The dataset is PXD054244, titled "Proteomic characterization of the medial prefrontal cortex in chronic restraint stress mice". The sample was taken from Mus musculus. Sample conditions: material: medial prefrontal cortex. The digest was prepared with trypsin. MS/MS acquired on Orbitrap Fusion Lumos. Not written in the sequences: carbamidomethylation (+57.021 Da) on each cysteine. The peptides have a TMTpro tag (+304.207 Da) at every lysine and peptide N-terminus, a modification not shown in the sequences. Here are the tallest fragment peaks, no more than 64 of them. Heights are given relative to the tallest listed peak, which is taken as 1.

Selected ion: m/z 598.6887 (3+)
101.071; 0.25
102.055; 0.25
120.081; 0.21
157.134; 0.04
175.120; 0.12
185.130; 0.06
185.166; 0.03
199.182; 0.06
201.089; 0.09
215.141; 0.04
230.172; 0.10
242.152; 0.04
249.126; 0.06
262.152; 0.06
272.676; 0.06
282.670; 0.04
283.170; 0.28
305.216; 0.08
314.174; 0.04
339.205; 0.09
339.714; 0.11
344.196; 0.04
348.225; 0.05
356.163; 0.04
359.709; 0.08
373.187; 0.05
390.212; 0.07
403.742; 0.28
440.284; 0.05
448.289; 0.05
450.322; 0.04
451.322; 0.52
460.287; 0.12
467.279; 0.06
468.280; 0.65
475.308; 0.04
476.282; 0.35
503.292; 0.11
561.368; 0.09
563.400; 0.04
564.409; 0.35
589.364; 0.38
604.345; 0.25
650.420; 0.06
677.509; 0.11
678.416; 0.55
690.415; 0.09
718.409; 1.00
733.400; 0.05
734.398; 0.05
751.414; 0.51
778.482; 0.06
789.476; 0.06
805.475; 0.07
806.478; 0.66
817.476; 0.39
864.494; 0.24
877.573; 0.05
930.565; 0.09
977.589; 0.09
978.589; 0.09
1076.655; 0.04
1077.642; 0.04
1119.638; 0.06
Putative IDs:
1) GNLEVLLFTIQSR - very strong
PTMs: only the fixed ones
Elemental formula: C75[13C]7H137N19[15N]2O23
Theoretical neutral mass: 1793.0372 Da
Backbone bonds with an ion: 11 of 12
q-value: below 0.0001
Source protein: Spectrin beta chain, erythrocytic (Sptb, P15508)
Taxon: Mus musculus
Peak labels:
175.120: y1 +R
262.152: y2 +S
390.212: y3 +Q
503.292: y4 +I
604.345: y5 +T
751.414: y6 +F
864.494: y7 +L
977.589: y8 +L
1076.655: y9 +V
476.282: b2 +GN
589.364: b3 +L
718.409: b4 +E
817.476: b5 +V
930.565: b6 +L
373.187: y3-NH3
733.400: y6-H2O
448.289: a2
561.368: a3
690.415: a4
215.141: int. TI
242.152: int. IQ
249.126: int. FT
101.071: immonium Q
102.055: immonium E
120.081: immonium F
305.216: intact tag
978.589: y8 M+1